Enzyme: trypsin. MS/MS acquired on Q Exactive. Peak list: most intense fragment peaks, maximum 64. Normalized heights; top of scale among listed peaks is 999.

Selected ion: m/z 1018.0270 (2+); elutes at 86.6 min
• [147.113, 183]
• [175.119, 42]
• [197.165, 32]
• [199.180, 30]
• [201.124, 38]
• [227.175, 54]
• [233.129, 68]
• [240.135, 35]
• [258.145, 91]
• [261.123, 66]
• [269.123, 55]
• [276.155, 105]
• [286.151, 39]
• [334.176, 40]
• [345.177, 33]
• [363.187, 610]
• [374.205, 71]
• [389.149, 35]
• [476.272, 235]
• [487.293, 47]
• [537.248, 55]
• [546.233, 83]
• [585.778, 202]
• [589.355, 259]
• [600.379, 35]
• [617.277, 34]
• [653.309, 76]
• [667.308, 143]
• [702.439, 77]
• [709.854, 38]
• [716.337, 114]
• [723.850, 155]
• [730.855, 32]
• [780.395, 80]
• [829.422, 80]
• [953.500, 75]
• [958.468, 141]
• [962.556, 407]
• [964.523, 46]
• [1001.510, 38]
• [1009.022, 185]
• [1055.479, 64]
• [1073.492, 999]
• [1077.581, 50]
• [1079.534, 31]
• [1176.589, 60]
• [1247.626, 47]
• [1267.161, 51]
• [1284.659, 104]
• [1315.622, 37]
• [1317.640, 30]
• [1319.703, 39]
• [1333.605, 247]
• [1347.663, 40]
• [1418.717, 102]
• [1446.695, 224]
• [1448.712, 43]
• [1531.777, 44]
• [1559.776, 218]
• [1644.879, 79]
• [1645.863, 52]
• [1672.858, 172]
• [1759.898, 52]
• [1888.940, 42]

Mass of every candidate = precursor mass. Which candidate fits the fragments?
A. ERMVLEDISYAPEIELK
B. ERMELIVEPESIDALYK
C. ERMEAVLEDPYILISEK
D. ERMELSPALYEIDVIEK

C = ERMEAVLEDPYILISEK. Number of matched b and y ions: 4 for A, 5 for B, 28 for C and 7 for D.

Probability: 0.99
Annotation:
  147.113 y1
  199.180 int. IL-CO
  201.124 int. IS
  227.175 int. IL
  233.129 int. PY-CO
  258.145 y2-H2O
  261.123 int. PY
  269.123 b2-NH3
  276.155 y2
  286.151 b2
  345.177 y3-H2O
  363.187 y3
  374.205 int. PYI
  476.272 y4
  487.293 int. PYIL
  537.248 b9++
  546.233 b4
  585.778 b10++
  589.355 y5
  600.379 int. PYILI
  617.277 b5
  667.308 b11++
  702.439 y6
  716.337 b6
  723.850 b12++
  780.395 b13++
  829.422 b7
  953.500 y16++
  958.468 b8
  962.556 y8
  1009.022 precursor-H2O++
  1055.479 b9-H2O
  1073.492 b9
  1077.581 y9
  1319.703 y11
  1333.605 b11
  1446.695 b12
  1531.777 a13
  1559.776 b13
  1672.858 b14
  1759.898 b15
  1888.940 b16